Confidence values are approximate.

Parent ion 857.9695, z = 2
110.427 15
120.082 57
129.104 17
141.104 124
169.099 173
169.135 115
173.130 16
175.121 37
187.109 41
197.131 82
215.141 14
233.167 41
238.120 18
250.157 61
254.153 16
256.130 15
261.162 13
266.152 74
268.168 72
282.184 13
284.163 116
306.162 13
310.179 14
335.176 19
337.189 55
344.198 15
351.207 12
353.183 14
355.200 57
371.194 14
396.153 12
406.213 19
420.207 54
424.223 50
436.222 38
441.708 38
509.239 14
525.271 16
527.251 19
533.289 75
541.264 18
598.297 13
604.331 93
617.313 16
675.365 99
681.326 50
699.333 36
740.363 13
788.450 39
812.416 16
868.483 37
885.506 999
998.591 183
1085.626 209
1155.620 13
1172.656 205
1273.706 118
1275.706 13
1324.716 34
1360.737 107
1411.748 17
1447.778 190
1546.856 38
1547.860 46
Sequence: APVSSTSSLPLAALNMR (confidence 99%)
Formula: C73H127N21O24S
Precursor error: +9.4 ppm
Share of listed intensity explained: 86%
Bonds covered: 15 of 16
Protein's organism: Homo sapiens
Order not fixed by the main ion series: A1-P2
Fragment annotation:
110.427 15 ?
120.082 57 ?
129.104 17 ?
141.104 124 a2
169.099 173 b2
169.135 115 internal PV-CO
173.130 16 ?
175.121 37 y1
187.109 41 internal VS
197.131 82 internal PV
215.141 14 ?
233.167 41 ?
238.120 18 ?
250.157 61 b3-H2O
254.153 16 ?
256.130 15 ?
261.162 13 ?
266.152 74 internal PVS-H2O
268.168 72 b3
282.184 13 internal PLA
284.163 116 internal PVS
306.162 13 y2
310.179 14 ?
335.176 19 ?
337.189 55 b4-H2O
344.198 15 ?
351.207 12 ?
353.183 14 ?
355.200 57 b4
371.194 14 internal PVSS
396.153 12 ?
406.213 19 ?
420.207 54 y3
424.223 50 b5-H2O
436.222 38 ?
441.708 38 ?
509.239 14 ?
525.271 16 b6-H2O
527.251 19 ?
533.289 75 y4
541.264 18 ?
598.297 13 ?
604.331 93 y5
617.313 16 ?
675.365 99 y6
681.326 50 ?
699.333 36 b8-H2O
740.363 13 ?
788.450 39 y7
812.416 16 b9-H2O
868.483 37 y8-NH3
885.506 999 y8
998.591 183 y9
1085.626 209 y10
1155.620 13 y11-NH3
1172.656 205 y11
1273.706 118 y12
1275.706 13 ?
1324.716 34 ?
1360.737 107 y13
1411.748 17 ?
1447.778 190 y14
1546.856 38 y15
1547.860 46 y15 13C

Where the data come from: The sample was taken from Homo sapiens. Fragmentation technique: HCD.